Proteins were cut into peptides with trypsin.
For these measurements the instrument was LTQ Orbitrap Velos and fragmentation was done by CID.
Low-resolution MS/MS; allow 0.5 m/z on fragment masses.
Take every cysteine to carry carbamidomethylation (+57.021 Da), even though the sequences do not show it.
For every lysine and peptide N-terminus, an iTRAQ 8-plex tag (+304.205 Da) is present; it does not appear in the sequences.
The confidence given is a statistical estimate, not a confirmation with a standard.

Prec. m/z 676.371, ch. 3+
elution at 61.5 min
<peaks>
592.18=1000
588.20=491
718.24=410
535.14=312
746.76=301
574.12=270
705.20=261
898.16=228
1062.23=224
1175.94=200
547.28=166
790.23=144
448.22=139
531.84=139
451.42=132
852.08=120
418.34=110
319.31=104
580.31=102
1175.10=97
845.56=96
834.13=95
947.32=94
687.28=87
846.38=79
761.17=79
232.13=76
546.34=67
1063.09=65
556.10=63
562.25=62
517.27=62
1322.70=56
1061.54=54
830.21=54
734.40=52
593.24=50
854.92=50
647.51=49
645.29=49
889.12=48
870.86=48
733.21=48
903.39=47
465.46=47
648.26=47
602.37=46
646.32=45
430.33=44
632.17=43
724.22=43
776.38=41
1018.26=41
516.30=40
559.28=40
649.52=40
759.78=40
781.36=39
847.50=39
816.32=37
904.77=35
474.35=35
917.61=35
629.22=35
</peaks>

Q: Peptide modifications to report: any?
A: The answer is no.

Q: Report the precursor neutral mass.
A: It is 2026.091 Da, since (m/z − 1.00728) × 3 gives that value.

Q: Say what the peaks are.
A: [(232.13, "y2"), (319.31, "y3"), (418.34, "b1"), (448.22, "y4"), (531.84, "y10-H2O++ or b7++"), (535.14, "y5"), (547.28, "b2"), (574.12, "y6-H2O"), (588.20, "b8++"), (592.18, "y6"), (593.24, "y6 iso1"), (687.28, "y7-H2O"), (705.20, "y7"), (718.24, "b10++"), (746.76, "b11++"), (781.36, "b12-H2O++"), (790.23, "b12++"), (854.92, "b13++"), (898.16, "b14++"), (947.32, "b6 or y9-H2O"), (1322.70, "b9")]

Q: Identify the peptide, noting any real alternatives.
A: IEITSVDLFLGSESGR, firm, 99%

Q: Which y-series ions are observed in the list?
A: y2, y3, y4, y5, y6 and y7.

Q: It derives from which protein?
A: Trafficking protein particle complex subunit 11 (Trappc11, D3ZHI8, Rattus norvegicus), residues 682 to 697.

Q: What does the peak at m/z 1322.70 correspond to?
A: At m/z 1322.70: b9, corresponding to the first 9 residues (IEITSVDLF), charge 1+.